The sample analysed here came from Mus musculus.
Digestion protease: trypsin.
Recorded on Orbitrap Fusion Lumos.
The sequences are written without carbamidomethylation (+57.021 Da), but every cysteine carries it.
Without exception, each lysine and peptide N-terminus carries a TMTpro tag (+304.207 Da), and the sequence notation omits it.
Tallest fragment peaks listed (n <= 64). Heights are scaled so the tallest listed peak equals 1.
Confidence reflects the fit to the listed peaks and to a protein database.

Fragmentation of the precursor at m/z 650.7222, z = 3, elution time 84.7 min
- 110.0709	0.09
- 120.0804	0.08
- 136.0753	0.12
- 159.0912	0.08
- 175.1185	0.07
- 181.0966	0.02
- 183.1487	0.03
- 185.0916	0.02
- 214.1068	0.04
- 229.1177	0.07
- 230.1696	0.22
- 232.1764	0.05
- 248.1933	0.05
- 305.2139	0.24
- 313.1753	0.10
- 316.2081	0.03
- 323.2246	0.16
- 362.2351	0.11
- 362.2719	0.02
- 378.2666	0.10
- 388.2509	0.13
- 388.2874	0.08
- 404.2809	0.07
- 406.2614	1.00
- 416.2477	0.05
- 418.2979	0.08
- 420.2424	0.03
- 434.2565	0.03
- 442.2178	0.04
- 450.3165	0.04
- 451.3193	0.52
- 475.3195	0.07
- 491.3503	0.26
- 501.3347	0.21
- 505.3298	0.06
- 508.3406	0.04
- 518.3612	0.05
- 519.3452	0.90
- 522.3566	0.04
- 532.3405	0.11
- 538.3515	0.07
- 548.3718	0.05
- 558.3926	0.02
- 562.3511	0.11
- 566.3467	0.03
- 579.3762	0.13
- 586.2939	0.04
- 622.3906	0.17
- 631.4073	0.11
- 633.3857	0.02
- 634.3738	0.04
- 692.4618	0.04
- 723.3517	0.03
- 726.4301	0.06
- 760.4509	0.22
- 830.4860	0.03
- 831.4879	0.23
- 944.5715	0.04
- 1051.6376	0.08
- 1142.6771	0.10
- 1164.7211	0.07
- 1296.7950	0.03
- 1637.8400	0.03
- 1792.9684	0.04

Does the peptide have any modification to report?
No, there is none to report.

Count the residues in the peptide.
The peptide is 13 residues long.

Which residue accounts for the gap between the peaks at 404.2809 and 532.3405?
They sit 128.0596 apart, and that matches glutamine (Q) (residue mass 128.0586).

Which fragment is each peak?
451.3193	y1+
579.3762	y2+
692.4618	y3+
404.2809	b1+
532.3405	b2+
631.4073	b3+
760.4509	b4+
831.4879	b5+
944.5715	b6+
562.3511	y2-NH3+
305.2139	tag ion

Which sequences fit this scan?
* VQVEAIEGGALQK, 0.99

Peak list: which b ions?
b1, b2, b3, b4, b5 and b6.